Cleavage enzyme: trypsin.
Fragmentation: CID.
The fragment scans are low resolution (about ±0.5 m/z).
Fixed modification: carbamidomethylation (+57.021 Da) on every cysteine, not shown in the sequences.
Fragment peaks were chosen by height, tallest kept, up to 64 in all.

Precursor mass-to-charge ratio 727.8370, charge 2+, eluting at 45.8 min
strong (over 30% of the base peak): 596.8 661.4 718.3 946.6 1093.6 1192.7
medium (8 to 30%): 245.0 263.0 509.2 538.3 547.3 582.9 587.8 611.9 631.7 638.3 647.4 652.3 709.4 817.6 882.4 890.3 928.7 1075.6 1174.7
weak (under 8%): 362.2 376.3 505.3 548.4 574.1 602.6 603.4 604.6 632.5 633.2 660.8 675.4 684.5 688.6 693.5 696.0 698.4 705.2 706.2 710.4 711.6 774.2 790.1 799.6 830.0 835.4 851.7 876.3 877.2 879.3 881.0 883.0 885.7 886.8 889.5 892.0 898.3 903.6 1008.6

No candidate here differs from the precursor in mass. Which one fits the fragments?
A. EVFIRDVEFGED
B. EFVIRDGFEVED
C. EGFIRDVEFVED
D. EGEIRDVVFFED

Option C. Matched b and y ions stand at 5 for A, 10 for B, 14 for C and 6 for D.

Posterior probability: 0.99
Fragment assignments: 245.0 [y2-H2O] | 263.0 [y2] | 362.2 [y3] | 509.2 [y4] | 547.3 [b9++] | 596.8 [b10++] | 603.4 [b5] | 638.3 [y5] | 661.4 [b11++] | 718.3 [b6] | 799.6 [b7-H2O] | 817.6 [b7] | 928.7 [b8-H2O] | 946.6 [b8] | 1008.6 [y8] | 1075.6 [b9-H2O] | 1093.6 [b9] | 1174.7 [b10-H2O] | 1192.7 [b10]